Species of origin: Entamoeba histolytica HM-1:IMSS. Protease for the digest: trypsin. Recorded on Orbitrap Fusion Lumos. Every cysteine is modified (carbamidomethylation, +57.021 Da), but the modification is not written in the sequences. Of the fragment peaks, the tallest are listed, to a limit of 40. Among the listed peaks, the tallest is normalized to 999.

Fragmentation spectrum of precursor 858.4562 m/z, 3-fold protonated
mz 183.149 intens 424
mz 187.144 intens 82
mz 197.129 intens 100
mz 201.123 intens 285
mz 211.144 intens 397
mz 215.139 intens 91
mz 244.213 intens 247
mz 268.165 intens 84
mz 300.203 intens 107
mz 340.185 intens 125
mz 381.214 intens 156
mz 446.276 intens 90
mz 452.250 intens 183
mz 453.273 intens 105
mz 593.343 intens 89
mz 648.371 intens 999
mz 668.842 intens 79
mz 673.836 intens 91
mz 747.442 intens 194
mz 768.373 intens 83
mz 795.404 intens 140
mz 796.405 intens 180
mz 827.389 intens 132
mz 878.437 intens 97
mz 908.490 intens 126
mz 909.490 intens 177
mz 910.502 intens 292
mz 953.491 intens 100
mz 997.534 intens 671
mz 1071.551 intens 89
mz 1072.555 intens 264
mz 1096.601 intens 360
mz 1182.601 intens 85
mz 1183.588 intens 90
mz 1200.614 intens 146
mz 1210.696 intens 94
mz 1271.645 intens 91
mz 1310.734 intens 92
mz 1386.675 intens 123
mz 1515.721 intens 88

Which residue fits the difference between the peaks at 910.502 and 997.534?
gap=87.032; residue=serine (S); residue mass=87.032

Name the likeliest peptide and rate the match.
- LPIEGEEGKFYTLVSYVPVASFK 99%

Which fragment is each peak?
648.371	y6
997.534	y9
183.149	a2
211.144	b2
1096.601	y10
910.502	y8
747.442	y7
452.250	y4
381.214	y3
340.185	internal-PIE
453.273	b4
197.129	internal-VP
953.491	b9
1310.734	y12
215.139	internal-TL
673.836	b12-H2O++
268.165	internal-PVA
768.373	b7
187.144	internal-TL-CO
Probable co-eluting peptide: SLEDAQYISDFWLK (2+), giving b2 201.123, y3 446.276, y4 593.343, y6 795.404, y7 908.490, y8 1071.551